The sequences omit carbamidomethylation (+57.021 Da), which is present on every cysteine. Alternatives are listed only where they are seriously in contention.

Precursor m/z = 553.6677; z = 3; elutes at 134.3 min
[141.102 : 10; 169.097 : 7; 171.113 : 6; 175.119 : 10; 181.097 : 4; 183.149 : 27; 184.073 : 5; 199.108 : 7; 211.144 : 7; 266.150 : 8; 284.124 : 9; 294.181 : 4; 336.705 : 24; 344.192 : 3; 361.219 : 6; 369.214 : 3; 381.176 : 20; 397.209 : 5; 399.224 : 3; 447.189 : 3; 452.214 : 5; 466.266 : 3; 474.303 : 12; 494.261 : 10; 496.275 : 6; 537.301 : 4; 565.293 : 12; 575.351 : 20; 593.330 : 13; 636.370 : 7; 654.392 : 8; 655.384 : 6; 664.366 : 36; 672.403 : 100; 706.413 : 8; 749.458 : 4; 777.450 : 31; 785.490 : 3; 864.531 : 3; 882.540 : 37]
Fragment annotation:
* 672.40 = y6
* 882.54 = y8
* 664.37 = b7
* 777.45 = b8
* 183.15 = int. IP-28
* 336.71 = y6^2
* 575.35 = y5
* 381.18 = int. PPAD
* 593.33 = int. PPADLV
* 474.30 = y4
* 565.29 = b6
* 494.26 = int. PPADL
* 175.12 = y1
* 141.10 = a2
* 284.12 = int. PAD
* 266.15 = b3
* 654.39 = y6-18
* 199.11 = int. PT
* 169.10 = b2
* 636.37 = a7
* 211.14 = int. IP
* 361.22 = y3
* 496.28 = int. PADLV
* 171.11 = int. PT-28
* 452.21 = b5
* 397.21 = int. PADL
* 749.46 = a8
* 181.10 = int. PT-18
* 537.30 = a6
* 344.19 = y3-17
* 399.22 = int. ADLV
* 785.49 = y7
* 864.53 = y8-18
Ranked matches: {"APPADLVIPIPTISVR": "99%"}
Bond coverage: 12 of 15 | From protein: FHA domain-containing protein (D9Q98_004210, A0A9D4TRA3) | Location: 69-84 | Measured neutral mass: 1657.981 Da

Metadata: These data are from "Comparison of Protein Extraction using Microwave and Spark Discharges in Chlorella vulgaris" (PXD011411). This sample is of Chlorella vulgaris origin. Proteolysis: trypsin. These are HCD spectra acquired on Q Exactive.